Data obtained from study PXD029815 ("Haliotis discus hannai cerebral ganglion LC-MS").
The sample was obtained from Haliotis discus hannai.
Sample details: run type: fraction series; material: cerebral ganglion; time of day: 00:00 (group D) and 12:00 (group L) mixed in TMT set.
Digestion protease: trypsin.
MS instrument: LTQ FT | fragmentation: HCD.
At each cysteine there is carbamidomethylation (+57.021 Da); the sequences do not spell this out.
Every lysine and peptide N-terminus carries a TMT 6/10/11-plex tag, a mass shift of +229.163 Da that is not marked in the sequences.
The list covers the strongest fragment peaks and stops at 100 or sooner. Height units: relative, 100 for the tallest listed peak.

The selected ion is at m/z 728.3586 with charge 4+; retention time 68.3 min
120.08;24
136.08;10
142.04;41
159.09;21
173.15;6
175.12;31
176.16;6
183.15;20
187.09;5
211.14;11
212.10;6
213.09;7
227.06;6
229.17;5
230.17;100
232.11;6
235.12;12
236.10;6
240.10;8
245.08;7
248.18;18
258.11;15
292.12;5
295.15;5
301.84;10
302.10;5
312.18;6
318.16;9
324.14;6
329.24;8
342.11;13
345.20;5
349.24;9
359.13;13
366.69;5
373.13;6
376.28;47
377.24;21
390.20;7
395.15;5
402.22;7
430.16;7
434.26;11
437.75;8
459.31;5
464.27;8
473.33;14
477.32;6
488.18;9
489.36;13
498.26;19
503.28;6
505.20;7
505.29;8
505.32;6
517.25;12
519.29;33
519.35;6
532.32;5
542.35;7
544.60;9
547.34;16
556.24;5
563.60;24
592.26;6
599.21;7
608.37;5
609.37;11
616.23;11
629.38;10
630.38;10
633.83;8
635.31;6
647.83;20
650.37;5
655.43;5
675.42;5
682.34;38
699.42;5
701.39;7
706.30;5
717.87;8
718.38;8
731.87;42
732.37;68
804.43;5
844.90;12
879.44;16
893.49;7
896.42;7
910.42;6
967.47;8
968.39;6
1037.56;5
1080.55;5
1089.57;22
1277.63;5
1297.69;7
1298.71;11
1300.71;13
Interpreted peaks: [(120.08, "immonium F"), (136.08, "immonium Y"), (159.09, "immonium W"), (175.12, "y1"), (230.17, "intact tag"), (295.15, "y2-NH3"), (312.18, "y2"), (318.16, "y4^2"), (345.20, "b1"), (366.69, "y5^2"), (498.26, "y3"), (635.31, "y4"), (732.37, "y5"), (879.44, "y6"), (1089.57, "y8"), (1277.63, "y10")]
Best hit: DDKYPCCVHGMPIFPHWHR - 99%
Molecular formula: C126[13C]8H194N34[15N]2O31S3
Theoretical neutral mass: 2909.4082 Da
Precursor mass error: -1.0 ppm
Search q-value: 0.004
From protein: Hemocyanin type 1 (A0A7R6RYX0)
Specificity: one end was not made by the enzyme
Stretches of unproven order: D2-H9, G10-M11, P12-I13